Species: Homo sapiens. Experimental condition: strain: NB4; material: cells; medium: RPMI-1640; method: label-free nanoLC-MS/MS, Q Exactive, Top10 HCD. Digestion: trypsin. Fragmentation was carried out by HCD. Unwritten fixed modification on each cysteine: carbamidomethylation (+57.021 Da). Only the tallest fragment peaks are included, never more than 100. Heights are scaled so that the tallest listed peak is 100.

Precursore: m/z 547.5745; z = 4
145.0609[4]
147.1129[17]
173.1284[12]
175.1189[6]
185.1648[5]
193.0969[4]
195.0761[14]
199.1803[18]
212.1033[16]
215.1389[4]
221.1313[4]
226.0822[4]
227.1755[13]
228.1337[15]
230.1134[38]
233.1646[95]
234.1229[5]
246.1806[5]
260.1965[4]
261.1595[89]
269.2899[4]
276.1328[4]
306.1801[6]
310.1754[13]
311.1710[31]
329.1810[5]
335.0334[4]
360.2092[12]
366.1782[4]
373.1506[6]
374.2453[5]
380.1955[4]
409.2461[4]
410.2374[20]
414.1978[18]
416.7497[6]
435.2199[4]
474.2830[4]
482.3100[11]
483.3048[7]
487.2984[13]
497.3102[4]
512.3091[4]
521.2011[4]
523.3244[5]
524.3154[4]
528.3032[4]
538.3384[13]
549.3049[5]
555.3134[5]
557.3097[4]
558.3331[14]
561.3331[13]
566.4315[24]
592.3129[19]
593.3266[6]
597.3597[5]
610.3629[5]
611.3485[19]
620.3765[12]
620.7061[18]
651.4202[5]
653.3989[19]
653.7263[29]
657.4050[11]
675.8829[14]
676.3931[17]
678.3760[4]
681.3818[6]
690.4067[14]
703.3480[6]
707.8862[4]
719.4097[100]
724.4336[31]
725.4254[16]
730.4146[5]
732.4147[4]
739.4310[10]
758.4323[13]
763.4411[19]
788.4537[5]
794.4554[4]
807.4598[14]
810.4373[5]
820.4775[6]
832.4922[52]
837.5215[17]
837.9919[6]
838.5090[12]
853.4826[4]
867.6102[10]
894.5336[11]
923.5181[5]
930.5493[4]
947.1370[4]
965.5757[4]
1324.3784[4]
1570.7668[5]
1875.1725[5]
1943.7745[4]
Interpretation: TQVAIVRHFGLQILEHVVK (prob. 0.99)
Formula: C101H167N29O25; Precursor error: +0.0 ppm; Bond coverage: 14 of 18; From protein: Exportin-5 (XPO5, Q9HAV4); Species: Homo sapiens; Measured neutral mass: 2186.269 Da; Residues whose order the peaks leave open: T1-Q2, R7-G10
Fragment annotation: 147.11 y1 | 173.13 y3(2+) | 212.10 b2-H2O | 230.11 b2 | 246.18 y2 | 306.18 y5(2+) | 311.17 b3-H2O | 329.18 b3 | 366.18 internal-EHV | 474.28 y8-H2O(2+) | 482.31 y4 | 555.31 b10(2+) | 611.35 y5 | 620.38 y16(3+) | 620.71 y16(3+) 13C | 653.40 y17(3+) | 675.88 b12(2+) | 724.43 y6 | 788.45 y13(2+) | 837.52 y7 | 837.99 y14(2+) | 853.48 b15(2+) | 894.53 y15(2+) | 965.58 y8